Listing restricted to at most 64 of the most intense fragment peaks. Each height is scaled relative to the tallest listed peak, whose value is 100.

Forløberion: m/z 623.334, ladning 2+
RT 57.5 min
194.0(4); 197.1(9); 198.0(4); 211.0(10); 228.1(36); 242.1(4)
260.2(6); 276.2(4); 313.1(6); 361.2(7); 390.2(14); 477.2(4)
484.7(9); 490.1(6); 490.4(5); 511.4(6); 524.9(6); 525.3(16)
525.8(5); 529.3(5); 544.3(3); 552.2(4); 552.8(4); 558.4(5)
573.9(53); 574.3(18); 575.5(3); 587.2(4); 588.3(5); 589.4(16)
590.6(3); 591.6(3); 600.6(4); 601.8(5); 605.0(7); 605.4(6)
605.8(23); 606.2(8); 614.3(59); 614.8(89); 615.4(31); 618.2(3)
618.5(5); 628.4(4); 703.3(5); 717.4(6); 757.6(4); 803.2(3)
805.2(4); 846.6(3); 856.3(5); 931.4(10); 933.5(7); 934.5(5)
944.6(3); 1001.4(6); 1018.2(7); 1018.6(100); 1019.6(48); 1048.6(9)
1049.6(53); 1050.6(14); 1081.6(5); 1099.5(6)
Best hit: VQSNDIVETIK (0.99)
Modifications: none; Formula: C53H92N14O20; Share of listed intensity explained: 48%; Protein's organism: Prymnesium parvum; Precursor neutral mass: 1244.653 Da
Ion assignments:
260.2	y2 +IK
361.2	y3 +T
490.4	y4 +E
589.4	y5 +V
931.4	y8 +NDI
1018.6	y9 +S
573.9	y10²⁺ +Q
228.1	b2 +VQ
544.3	b5 +SND
1099.5	b10
242.1	y2-H2O
1001.4	y9-NH3
211.0	b2-NH3
1081.6	b10-H2O
614.8	p-H2O²⁺
1019.6	y9 13C

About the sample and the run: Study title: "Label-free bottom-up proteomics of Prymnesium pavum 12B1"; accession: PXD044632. This sample is of Prymnesium parvum origin. Conditions of this sample: strain: 12B1; material: lyophilized cell pellet; extract: tryptic peptides (urea/SDS lysate). The peptides come from proteins digested with trypsin. The peptide ions were fragmented by CID; the mass spectrometer was Orbitrap Fusion. The fragment scans are low resolution (about ±0.5 m/z).